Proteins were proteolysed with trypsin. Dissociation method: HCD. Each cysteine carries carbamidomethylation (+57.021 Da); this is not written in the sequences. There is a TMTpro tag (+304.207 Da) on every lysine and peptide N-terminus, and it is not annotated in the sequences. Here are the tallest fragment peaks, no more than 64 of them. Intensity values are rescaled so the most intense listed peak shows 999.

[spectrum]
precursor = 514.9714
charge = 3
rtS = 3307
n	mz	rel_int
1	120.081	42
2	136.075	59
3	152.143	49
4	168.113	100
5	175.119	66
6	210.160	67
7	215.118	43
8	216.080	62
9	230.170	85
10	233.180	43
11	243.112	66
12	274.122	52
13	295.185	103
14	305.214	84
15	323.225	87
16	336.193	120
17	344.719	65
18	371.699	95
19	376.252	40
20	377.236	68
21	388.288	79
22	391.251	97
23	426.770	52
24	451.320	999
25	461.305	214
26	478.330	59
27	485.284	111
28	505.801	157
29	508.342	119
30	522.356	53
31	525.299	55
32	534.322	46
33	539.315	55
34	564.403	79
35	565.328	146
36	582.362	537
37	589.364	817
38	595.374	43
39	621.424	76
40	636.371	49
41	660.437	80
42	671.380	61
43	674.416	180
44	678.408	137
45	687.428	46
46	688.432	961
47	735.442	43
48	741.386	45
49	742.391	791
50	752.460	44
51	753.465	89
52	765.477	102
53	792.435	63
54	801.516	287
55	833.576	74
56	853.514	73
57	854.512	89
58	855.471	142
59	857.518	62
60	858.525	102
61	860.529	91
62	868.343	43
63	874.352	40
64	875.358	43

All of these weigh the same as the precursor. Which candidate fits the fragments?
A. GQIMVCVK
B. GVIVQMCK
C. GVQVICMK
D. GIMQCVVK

C, sequence GVQVICMK. How many b and y ions match? 1 for A, 5 for B, 9 for C and 1 for D.

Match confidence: 99%
Annotation: 274.122 = int. IC, 305.214 = tag ion, 371.699 = y3++, 451.320 = y1+, 461.305 = b2+, 582.362 = y2+, 589.364 = b3+, 660.437 = a4+, 688.432 = b4+, 742.391 = y3+, 801.516 = b5+, 855.471 = y4+